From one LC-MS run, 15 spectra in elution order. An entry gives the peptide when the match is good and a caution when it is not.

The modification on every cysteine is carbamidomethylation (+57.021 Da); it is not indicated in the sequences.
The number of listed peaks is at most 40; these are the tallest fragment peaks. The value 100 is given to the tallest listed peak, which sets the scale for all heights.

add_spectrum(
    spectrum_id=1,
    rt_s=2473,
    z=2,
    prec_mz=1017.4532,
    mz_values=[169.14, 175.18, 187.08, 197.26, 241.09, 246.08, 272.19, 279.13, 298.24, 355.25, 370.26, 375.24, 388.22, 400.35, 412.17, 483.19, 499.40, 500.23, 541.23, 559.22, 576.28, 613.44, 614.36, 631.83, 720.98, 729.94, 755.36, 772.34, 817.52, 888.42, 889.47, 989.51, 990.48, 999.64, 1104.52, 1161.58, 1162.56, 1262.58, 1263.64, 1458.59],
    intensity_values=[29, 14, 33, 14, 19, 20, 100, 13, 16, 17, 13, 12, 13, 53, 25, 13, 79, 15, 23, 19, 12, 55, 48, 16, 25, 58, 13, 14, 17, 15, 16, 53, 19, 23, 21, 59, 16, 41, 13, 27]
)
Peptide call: GMGESNPVTGNTCDN[+0.9840]VKPR
Conf.: more likely than not
Could also be: GMGESNPVTGN[+0.9840]TCDNVKPR (less likely)
Too few site-determining ions to place the modification firmly.
Peak labels under the best match: 272.19: y2; 499.40: y4; 1161.58: y10; 729.94: y13(2+); 400.35: y3; 1262.58: y11; 1458.59: y13; 720.98: y13-H2O(2+); 1104.52: y9; 246.08: b3; 559.22: b6-NH3; 990.48: y8; 631.83: y11(2+); 1162.56: y10 iso1; 889.47: y7; 500.23: y4 iso1; 175.18: y1; 772.34: b8; 1263.64: y11 iso1; 755.36: b8-NH3; 375.24: b4; 576.28: b6

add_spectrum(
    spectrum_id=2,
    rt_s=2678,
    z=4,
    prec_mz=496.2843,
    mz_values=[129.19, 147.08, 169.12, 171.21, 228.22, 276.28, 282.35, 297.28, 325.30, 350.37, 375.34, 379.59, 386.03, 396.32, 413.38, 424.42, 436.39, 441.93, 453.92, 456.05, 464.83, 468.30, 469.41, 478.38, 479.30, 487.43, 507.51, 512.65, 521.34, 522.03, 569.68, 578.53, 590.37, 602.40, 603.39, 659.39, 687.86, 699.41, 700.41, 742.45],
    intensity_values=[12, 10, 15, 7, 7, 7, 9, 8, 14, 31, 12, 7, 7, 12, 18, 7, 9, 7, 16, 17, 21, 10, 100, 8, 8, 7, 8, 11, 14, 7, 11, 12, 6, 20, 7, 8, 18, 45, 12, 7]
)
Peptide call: [+42.0106]-KHQKPVPALNQPGGIVEK
Conf.: more likely than not
Peak labels: 699.41: y7; 350.37: y7(2+); 464.83: b8(2+); 602.40: y6; 521.34: b9(2+); 129.19: y1-H2O; 578.53: b10(2+); 700.41: y7 iso1; 375.34: y3; 147.08: y1; 436.39: b3; 742.45: b6-H2O; 276.28: y2; 603.39: y6 iso1; 171.21: b1

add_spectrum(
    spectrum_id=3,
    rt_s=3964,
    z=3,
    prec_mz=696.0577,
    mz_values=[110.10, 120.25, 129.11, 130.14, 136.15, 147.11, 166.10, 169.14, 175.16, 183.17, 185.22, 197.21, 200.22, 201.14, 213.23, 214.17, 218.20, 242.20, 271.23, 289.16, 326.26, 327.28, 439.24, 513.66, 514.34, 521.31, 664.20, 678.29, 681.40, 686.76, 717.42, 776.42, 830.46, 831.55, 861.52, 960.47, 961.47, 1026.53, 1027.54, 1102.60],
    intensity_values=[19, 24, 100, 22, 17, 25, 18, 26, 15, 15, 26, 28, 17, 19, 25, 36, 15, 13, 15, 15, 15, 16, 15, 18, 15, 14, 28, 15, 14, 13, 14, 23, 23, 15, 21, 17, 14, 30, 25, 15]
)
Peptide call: VNLKFEEAKPVLEEQLAK picked at isotope +1
Conf.: almost certain
Mods: none | Bonds covered: 9 of 17 | Stretches of unproven order: V1-N2, K4-E6, E7-K9, P10-V11, E13-Q15
Peak labels: 129.11: y1-H2O; 214.17: b2; 1026.53: y9; 147.11: y1; 830.46: y7; 201.14: y2-NH3; 513.66: y9(2+); 166.10: y3(2+); 200.22: y2-H2O; 327.28: b3; 218.20: y2; 831.55: y7 iso1; 678.29: y12(2+); 717.42: y6; 521.31: b9-H2O(2+)

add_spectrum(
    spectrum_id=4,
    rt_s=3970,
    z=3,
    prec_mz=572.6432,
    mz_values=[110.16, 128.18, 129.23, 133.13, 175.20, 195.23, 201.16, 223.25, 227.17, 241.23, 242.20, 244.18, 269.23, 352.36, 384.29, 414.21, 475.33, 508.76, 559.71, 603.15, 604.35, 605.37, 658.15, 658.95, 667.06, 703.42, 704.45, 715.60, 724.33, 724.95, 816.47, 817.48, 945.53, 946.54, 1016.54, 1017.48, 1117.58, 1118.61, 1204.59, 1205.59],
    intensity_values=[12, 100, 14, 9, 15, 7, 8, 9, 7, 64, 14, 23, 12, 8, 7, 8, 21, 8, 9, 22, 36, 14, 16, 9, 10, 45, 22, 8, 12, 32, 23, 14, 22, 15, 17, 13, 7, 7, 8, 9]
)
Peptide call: [+42.0106]-LIDQSTAEIVETAKR
Conf.: more likely than not
Peak labels: 128.18: a1; 241.23: a2; 703.42: y6; 604.35: y5; 816.47: y7; 704.45: y6 iso1; 945.53: y8; 603.15: y11(2+); 475.33: y4; 1016.54: y9; 946.54: y8 iso1; 175.20: y1; 605.37: y5 iso1; 817.48: y7 iso1; 1017.48: y9 iso1; 724.33: y13(2+); 269.23: b2; 667.06: y12(2+); 559.71: y10(2+); 1204.59: y11; 508.76: y9(2+); 352.36: y6(2+); 715.60: y13-H2O(2+); 1117.58: y10; 384.29: b3

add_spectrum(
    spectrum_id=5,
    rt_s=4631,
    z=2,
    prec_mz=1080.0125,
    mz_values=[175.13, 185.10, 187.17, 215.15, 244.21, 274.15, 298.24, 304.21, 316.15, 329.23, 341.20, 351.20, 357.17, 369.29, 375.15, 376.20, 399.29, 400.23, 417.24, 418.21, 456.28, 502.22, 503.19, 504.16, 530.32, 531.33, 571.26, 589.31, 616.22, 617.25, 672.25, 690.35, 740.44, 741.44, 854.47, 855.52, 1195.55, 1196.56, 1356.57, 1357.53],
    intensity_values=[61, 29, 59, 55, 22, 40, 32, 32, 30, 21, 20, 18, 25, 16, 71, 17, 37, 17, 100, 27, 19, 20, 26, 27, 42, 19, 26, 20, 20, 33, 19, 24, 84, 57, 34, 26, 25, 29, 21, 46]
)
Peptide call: DVTTGDTLCDPEN[+0.9840]PIILER
Conf.: highly likely
Mods: deamidation on N13 | Bonds covered: 11 of 18 | Stretches of unproven order: D1-V2, T4-D6, D10-E12, P14-I15
Peak labels: 417.24: y3 or b4; 740.44: y6; 175.13: y1; 187.17: a2; 215.15: b2; 530.32: y4; 399.29: b4-H2O or y3-H2O; 304.21: y2; 298.24: b3-H2O; 316.15: b3; 1196.56: y10; 571.26: b6-H2O; 855.52: y7; 690.35: b7; 1356.57: y11; 589.31: b6; 456.28: b5-H2O; 672.25: b7-H2O; 531.33: y4 iso1

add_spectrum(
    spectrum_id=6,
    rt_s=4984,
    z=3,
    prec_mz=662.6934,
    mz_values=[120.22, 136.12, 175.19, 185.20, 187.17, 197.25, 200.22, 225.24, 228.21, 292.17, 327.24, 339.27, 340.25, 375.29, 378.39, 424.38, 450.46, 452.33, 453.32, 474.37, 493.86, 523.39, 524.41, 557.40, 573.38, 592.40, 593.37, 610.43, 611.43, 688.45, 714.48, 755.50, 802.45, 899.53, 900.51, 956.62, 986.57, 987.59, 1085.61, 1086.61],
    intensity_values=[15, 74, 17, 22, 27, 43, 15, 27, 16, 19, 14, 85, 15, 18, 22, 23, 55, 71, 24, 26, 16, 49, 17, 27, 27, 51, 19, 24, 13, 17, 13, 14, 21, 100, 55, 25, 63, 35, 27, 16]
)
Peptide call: [+26.0157]-VVNIASYQVSPNDVVSIR
Conf.: highly likely
Mods: an acetaldehyde adduct on the N-terminus | Bonds covered: 14 of 17 | Stretches of unproven order: V1-V2, Y7-Q8, S16-I17
Peak labels: 899.53: y8; 339.27: b3; 136.12: Y immonium; 452.33: b4; 986.57: y9; 900.51: y8 iso1; 450.46: y8(2+); 592.40: b6-H2O; 523.39: b5; 197.25: a2; 987.59: y9 iso1; 573.38: y5; 225.24: b2; 1085.61: y10; 474.37: y4; 610.43: b6; 453.32: b4 iso1; 424.38: a4; 802.45: y7; 375.29: y3; 524.41: b5 iso1; 688.45: y6; 175.19: y1; 493.86: y9(2+); 1086.61: y10 iso1; 755.50: b7-H2O; 611.43: b6 iso1

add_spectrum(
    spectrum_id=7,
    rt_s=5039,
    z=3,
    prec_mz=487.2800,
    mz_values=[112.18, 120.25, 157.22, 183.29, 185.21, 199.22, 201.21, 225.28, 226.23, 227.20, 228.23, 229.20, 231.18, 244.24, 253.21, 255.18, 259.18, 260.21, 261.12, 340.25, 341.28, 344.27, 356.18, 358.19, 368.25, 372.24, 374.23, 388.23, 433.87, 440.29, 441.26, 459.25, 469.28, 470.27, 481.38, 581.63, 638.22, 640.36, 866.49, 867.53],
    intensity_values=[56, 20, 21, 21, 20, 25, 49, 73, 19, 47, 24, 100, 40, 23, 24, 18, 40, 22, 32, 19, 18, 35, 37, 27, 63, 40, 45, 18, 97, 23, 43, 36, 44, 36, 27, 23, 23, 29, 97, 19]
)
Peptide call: [+26.0157]-ILDIIPESLHQR
Conf.: more likely than not
Peak labels: 866.49: y7; 433.87: y7(2+); 225.28: a2; 368.25: b3; 112.18: a1; 441.26: y11(3+); 640.36: y5; 253.21: b2; 440.29: y3; 157.22: y1-H2O; 340.25: a3; 867.53: y7 iso1

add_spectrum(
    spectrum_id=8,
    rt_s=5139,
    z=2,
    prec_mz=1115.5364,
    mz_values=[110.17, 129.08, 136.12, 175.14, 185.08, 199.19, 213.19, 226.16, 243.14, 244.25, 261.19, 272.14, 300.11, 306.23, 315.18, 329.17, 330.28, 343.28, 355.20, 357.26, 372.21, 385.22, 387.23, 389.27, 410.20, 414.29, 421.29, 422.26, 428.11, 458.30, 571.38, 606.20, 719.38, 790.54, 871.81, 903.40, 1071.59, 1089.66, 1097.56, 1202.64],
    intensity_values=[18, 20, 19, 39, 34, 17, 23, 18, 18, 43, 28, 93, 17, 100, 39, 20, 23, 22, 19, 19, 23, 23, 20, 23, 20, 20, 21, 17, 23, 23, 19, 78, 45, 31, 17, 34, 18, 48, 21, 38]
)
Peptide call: GDVLADGPSTDLGELALGQN[+0.9840]MR
Conf.: almost certain
Mods: deamidation on N20 | Bonds covered: 12 of 21 | Stretches of unproven order: G1-V3, A5-D6, G7-D11, G13-E14, G18-Q19
Peak labels: 306.23: y2; 272.14: b3; 606.20: y5; 1089.66: y10; 719.38: y6; 244.25: a3; 175.14: y1; 1202.64: y11; 903.40: y8; 790.54: y7; 385.22: b4; 421.29: y3; 357.26: a4; 571.38: b6; 1071.59: y10-H2O

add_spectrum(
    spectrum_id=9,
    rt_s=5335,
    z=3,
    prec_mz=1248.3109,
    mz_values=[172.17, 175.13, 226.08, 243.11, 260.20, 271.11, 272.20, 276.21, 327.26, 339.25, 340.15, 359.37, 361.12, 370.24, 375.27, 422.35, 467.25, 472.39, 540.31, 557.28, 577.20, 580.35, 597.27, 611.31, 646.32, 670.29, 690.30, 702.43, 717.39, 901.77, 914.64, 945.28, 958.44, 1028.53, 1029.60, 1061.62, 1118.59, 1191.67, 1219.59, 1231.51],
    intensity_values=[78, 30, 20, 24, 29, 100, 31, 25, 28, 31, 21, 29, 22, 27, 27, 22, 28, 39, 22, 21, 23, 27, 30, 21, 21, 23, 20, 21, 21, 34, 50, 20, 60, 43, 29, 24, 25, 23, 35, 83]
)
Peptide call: GNVVNLSLGFSHPVDHQLPAGITAECPTQTEIVLK picked at isotope +1
Conf.: about even
Could also be: GNVVNLSLGFSHPVDHQ[+0.9840]LPAGITAECPTQTEIVLK (less likely)
The extra dalton could be deamidation or an isotope peak.
Peak labels under the best match: 271.11: b3; 172.17: b2; 958.44: b18(2+); 914.64: y17(2+) or y25(3+); 1028.53: y9; 472.39: y4; 901.77: b17(2+); 597.27: b6; 260.20: y2; 359.37: y3; 1029.60: y9 iso1; 467.25: b5-NH3; 370.24: b4; 580.35: b6-NH3; 1118.59: b22-NH3(2+) or b22-H2O(2+); 1061.62: b21-H2O(2+); 243.11: a3 or y2-NH3; 702.43: y6

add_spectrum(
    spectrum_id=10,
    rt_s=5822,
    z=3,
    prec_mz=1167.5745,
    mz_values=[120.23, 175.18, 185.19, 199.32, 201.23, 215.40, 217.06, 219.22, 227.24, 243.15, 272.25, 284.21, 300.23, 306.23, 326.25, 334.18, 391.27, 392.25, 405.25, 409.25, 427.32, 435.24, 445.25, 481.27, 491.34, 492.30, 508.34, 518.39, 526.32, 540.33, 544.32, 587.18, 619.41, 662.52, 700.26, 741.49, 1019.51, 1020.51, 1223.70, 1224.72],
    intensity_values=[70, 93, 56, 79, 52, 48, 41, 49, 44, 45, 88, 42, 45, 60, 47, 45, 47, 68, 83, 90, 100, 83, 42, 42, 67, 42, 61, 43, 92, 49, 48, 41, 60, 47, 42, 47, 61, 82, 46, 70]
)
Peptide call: ADFAITVEHSPSNVTDATPTLLDTN[+0.9840]QVQVYPR
Conf.: less likely
Could also be: ADFAITVEHSPSN[+0.9840]VTDATPTLLDTNQVQVYPR (less likely); ADFAITVEHSPSNVTDATPTLLDTNQ[+0.9840]VQVYPR (less likely)
Too few site-determining ions to place the modification firmly.
Peak labels under the best match: 175.18: y1; 272.25: y2; 435.24: y3; 405.25: b4; 120.23: F immonium; 619.41: b6; 306.23: a3; 662.52: y5; 334.18: b3; 518.39: b5

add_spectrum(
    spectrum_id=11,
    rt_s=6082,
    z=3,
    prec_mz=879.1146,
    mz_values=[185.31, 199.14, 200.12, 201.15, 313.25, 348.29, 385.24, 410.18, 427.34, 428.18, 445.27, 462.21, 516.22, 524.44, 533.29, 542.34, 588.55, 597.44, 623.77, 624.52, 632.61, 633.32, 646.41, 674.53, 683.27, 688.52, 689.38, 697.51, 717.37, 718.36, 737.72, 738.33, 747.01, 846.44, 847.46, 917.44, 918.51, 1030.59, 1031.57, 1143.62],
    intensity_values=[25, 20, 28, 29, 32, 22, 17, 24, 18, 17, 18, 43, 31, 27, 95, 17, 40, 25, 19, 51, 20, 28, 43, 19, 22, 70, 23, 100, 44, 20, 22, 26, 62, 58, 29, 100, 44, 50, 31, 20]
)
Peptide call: QALNN[+0.9840]GHTVEQAEVLLAEALANNSK
Conf.: more likely than not
Could also be: QALN[+0.9840]NGHTVEQAEVLLAEALANNSK (less likely); QALNNGHTVEQ[+0.9840]AEVLLAEALANNSK (less likely)
Too few site-determining ions to place the modification firmly.
Peak labels under the best match: 697.51: b13(2+); 917.44: y9; 533.29: y5; 688.52: b13-H2O(2+); 747.01: b14(2+); 846.44: y8; 1030.59: y10; 918.51: y9 iso1; 717.37: y7; 462.21: y4; 646.41: y6; 313.25: b3; 1031.57: y10 iso1; 516.22: y5-NH3 or y10(2+); 847.46: y8 iso1; 200.12: b2; 738.33: b14-NH3(2+) or b14-H2O(2+); 597.44: b11(2+); 410.18: b4-NH3; 348.29: y3; 1143.62: y11; 623.77: b12-H2O(2+); 445.27: y4-NH3; 427.34: b4; 542.34: b5

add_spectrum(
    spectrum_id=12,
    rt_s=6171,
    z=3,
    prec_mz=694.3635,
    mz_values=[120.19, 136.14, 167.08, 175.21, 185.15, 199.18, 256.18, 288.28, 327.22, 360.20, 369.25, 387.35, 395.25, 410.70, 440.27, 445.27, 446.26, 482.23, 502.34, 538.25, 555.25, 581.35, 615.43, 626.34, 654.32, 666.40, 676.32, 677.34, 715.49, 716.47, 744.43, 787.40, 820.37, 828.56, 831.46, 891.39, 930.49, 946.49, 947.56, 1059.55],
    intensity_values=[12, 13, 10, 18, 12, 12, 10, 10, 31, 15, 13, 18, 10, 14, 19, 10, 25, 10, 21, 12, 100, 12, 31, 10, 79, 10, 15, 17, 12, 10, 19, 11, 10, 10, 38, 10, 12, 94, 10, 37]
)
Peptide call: [+26.0157]-ANDIDVPSALIDSEIDVLR
Conf.: highly likely
Mods: an acetaldehyde adduct on the N-terminus | Bonds covered: 13 of 18 | Stretches of unproven order: A1-D3, P7-L10
Peak labels: 555.25: b5; 946.49: y8; 654.32: b6; 831.46: y7; 1059.55: y9; 615.43: y5; 327.22: b3; 446.26: b9-H2O(2+); 502.34: y4; 440.27: b4; 744.43: y6; 175.21: y1; 387.35: y3; 369.25: y3-H2O; 538.25: b5-NH3; 947.56: y8 iso1; 288.28: y2; 820.37: b8-H2O

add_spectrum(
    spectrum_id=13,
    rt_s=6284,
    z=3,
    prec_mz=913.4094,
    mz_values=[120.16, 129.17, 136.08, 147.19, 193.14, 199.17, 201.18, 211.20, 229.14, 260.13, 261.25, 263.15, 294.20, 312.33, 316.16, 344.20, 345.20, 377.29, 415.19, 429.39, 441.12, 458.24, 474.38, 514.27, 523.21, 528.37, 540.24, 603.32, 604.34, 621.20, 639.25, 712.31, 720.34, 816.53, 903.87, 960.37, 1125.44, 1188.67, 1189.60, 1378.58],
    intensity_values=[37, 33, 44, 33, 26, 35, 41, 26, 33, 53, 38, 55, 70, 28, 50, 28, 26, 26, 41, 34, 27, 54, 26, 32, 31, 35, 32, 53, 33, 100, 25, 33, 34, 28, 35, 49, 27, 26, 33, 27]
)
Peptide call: [+42.0106]-EGDNYVVLSDILGDEDHLGDMDFK
Conf.: highly likely
Mods: acetylation on the N-terminus | Bonds covered: 12 of 23 | Stretches of unproven order: E1-G2, S9-L12, G13-L18, G19-D20, M21-D22
Peak labels: 621.20: b5; 294.20: y2; 458.24: b4; 603.32: y16(3+) or b5-H2O; 316.16: a3; 960.37: y17(2+); 136.08: Y immonium; 201.18: a2; 120.16: F immonium; 903.87: y16(2+); 720.34: b6; 712.31: y6; 129.17: y1-H2O; 147.19: y1; 229.14: b2; 540.24: y4; 523.21: y4-NH3; 344.20: b3; 1378.58: y12; 441.12: b4-NH3; 211.20: b2-H2O

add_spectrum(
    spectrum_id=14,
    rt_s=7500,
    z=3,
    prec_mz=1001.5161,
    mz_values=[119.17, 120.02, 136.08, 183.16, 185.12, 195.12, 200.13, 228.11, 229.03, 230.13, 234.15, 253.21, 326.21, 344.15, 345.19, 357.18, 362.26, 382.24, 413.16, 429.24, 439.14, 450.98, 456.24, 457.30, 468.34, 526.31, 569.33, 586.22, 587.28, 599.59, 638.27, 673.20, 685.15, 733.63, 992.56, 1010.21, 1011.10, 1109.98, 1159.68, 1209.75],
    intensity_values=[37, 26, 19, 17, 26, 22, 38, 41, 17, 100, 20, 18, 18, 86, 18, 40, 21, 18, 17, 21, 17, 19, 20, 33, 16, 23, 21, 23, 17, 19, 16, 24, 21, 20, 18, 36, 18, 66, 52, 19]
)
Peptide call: TQNLEVVAQ[+0.9840]YQFDFGLRPAISYVQSK
Conf.: less likely
Could also be: TQNLEVVAQYQ[+0.9840]FDFGLRPAISYVQSK (less likely)
Too few site-determining ions to place the modification firmly.
Peak labels under the best match: 230.13: b2; 344.15: b3; 1109.98: y19(2+); 1159.68: y20(2+); 1010.21: y17(2+); 457.30: b4; 586.22: b5; 569.33: b5-NH3; 362.26: y3; 429.24: a4; 685.15: b6; 234.15: y2; 733.63: y13(2+); 136.08: Y immonium; 326.21: b3-H2O; 992.56: y9; 439.14: b4-H2O; 638.27: b11(2+)

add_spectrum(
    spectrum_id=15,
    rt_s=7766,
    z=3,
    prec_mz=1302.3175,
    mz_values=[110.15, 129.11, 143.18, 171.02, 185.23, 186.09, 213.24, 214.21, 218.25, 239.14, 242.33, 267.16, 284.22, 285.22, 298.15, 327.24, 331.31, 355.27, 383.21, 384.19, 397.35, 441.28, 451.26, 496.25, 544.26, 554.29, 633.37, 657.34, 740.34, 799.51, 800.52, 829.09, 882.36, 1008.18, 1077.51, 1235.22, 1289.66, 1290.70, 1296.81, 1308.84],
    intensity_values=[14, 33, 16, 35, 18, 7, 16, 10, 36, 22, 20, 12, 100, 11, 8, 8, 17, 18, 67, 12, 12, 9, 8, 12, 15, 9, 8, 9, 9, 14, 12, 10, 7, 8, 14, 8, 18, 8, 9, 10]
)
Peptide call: AVIVLDENDNVIFSQLVDEITHEPDYDAALNVLKA with a sodium ion in place of a proton (+21.982 Da) (unlocalised)
Conf.: about even
Peak labels: 284.22: b3; 383.21: b4; 218.25: y2; 171.02: b2; 1289.66: y12; 355.27: a4; 331.31: y3; 143.18: a2; 544.26: y5; 799.51: y8; 1077.51: y10; 110.15: H immonium; 496.25: b5; 384.19: b4 iso1; 829.09: y15(2+); 1308.84: b23(2+); 657.34: y6; 740.34: b7; 1235.22: b22-H2O(2+); 1290.70: y12 iso1

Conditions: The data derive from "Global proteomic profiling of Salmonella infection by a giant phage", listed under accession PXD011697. This one is from Salmonella phage SPN3US. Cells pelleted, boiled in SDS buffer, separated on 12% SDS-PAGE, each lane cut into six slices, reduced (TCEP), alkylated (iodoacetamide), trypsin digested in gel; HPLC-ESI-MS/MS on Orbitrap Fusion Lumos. Conditions of this sample: material: cells; medium: M9CA medium with glucose. Digest: trypsin. Which instrument? Orbitrap Fusion Lumos. Expect fragment mass errors of up to 0.5 m/z.